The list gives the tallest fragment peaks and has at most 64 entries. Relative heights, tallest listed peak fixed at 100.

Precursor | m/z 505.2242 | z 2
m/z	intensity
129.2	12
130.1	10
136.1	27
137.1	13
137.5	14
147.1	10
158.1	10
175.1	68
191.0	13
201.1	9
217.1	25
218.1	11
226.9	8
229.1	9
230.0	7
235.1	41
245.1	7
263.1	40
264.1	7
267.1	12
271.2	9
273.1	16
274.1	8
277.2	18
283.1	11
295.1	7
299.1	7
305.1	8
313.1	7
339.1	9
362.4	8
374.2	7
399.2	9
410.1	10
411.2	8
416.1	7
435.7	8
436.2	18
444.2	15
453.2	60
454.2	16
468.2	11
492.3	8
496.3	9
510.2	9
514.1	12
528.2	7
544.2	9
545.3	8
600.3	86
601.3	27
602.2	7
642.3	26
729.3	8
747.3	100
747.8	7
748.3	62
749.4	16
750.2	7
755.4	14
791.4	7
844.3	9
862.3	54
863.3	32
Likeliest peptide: FDFFYDR
Probability correct: 99%
PTMs: none
Theoretical neutral mass: 1008.4341 Da
Mass error: -0.3 ppm
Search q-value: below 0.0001
Neutral mass: 1008.434 Da
Residues whose order the peaks leave open: Y5-D6
Annotated peaks: 136.1: immonium Y; 158.1: y1-NH3; 175.1: y1; 235.1: a2; 245.1: b2-H2O; 263.1: b2; 273.1: y2-NH3; 374.2: y5^2+; 410.1: b3; 436.2: y3-NH3; 453.2: y3; 454.2: y3 13C; 496.3: parent-H2O^2+; 600.3: y4; 601.3: y4 13C; 729.3: y5-H2O; 747.3: y5; 862.3: y6; 863.3: y6 13C

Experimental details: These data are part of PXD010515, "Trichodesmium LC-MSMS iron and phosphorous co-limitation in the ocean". Sample: Trichodesmium erythraeum IMS101. Recorded for this sample: strain: IMS101. The protease used was trypsin. Spectra from Orbitrap Fusion. Fragment masses are of low resolution, good to about 0.5 m/z.